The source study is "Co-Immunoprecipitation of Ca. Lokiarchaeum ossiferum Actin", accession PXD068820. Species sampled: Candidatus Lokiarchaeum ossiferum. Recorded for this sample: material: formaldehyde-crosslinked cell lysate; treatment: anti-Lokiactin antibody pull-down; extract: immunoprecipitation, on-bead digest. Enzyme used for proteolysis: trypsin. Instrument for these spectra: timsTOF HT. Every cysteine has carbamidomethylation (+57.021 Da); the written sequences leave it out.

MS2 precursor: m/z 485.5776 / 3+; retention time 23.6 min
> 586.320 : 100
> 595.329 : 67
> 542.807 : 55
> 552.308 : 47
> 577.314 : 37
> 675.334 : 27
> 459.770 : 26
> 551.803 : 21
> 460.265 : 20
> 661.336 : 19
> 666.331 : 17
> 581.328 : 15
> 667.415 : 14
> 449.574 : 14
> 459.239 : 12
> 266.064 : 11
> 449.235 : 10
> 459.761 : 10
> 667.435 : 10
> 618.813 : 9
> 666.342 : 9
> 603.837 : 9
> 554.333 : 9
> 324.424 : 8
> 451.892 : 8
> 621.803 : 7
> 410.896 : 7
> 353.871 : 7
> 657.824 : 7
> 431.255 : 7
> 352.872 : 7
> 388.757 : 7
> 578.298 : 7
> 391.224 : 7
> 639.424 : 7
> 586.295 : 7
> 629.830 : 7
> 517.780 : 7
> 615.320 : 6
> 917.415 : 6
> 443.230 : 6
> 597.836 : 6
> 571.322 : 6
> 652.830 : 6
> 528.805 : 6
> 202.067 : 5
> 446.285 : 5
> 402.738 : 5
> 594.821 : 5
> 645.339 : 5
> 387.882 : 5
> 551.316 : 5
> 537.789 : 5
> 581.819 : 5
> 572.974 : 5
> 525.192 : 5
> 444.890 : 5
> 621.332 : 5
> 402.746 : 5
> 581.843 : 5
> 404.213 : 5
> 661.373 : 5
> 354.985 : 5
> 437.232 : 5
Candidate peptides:
  RVLGQLHGGPSSCS: 99%
Elemental formula: C59H99N21O20S
Mass error: +0.9 ppm
Matched intensity: 44%
Backbone bonds with an ion: 8 of 13
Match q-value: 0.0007
Neutral mass: 1453.711 Da
Peptide ends: one end was not made by the enzyme
Residues whose order the peaks leave open: R1-Q5, P10-S11
Fragment assignments:
> 586.320 : 100 b12-H2O++
> 595.329 : 67 b12++
> 542.807 : 55 b11-H2O++
> 552.308 : 47 ?
> 577.314 : 37 ?
> 675.334 : 27 b13++
> 459.770 : 26 b9++
> 551.803 : 21 b11++
> 460.265 : 20 ?
> 661.336 : 19 ?
> 666.331 : 17 b13-H2O++
> 581.328 : 15 ?
> 667.415 : 14 b6+
> 449.574 : 14 ?
> 459.239 : 12 ?
> 266.064 : 11 ?
> 449.235 : 10 ?
> 459.761 : 10 ?
> 667.435 : 10 ?
> 618.813 : 9 ?
> 666.342 : 9 ?
> 603.837 : 9 ?
> 554.333 : 9 b5+
> 324.424 : 8 ?
> 451.892 : 8 ?
> 621.803 : 7 ?
> 410.896 : 7 ?
> 353.871 : 7 ?
> 657.824 : 7 ?
> 431.255 : 7 b8++
> 352.872 : 7 ?
> 388.757 : 7 ?
> 578.298 : 7 ?
> 391.224 : 7 ?
> 639.424 : 7 a6+
> 586.295 : 7 ?
> 629.830 : 7 ?
> 517.780 : 7 ?
> 615.320 : 6 ?
> 917.415 : 6 ?
> 443.230 : 6 ?
> 597.836 : 6 ?
> 571.322 : 6 ?
> 652.830 : 6 ?
> 528.805 : 6 ?
> 202.067 : 5 ?
> 446.285 : 5 ?
> 402.738 : 5 ?
> 594.821 : 5 ?
> 645.339 : 5 ?
> 387.882 : 5 ?
> 551.316 : 5 ?
> 537.789 : 5 ?
> 581.819 : 5 ?
> 572.974 : 5 ?
> 525.192 : 5 ?
> 444.890 : 5 ?
> 621.332 : 5 ?
> 402.746 : 5 b7++
> 581.843 : 5 ?
> 404.213 : 5 ?
> 661.373 : 5 ?
> 354.985 : 5 ?
> 437.232 : 5 ?